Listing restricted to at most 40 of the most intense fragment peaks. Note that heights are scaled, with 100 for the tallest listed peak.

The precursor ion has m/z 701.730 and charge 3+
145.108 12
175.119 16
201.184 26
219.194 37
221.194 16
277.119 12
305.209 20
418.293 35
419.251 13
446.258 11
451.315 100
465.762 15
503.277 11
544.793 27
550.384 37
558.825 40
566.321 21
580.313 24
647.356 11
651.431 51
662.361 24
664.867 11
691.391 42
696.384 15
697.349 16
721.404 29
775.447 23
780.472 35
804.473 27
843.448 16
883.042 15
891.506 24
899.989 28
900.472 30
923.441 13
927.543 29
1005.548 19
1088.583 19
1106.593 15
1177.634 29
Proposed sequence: (+304.21)-IEDIPDGSVIGTASLRR, probability 90%
Modifications: an iTRAQ 8-plex tag on the N-terminus
Formula: C83[13C]7H155N26[15N]O30
Theoretical neutral mass: 2102.1638 Da
Explained intensity: 22%
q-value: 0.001
Taxon: Phaeodactylum tricornutum
Stretches of unproven order: E2-D3, P5-D6, G7-R16
Peak assignments: {"y11++": 558.825, "b1": 418.293, "y14++": 721.404, "b3": 662.361, "b4": 775.447, "tag ion": 305.209, "y16++": 843.448, "y1": 175.119, "y13++": 664.867}

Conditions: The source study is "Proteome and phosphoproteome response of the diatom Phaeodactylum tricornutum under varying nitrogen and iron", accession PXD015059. The sample originates from Phaeodactylum tricornutum. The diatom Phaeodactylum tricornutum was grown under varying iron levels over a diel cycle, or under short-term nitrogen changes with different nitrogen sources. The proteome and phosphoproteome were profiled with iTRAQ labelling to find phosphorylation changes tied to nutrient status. Sample details: material: cells. The enzyme used for digestion was trypsin. Acquisition was done on LTQ Orbitrap Velos.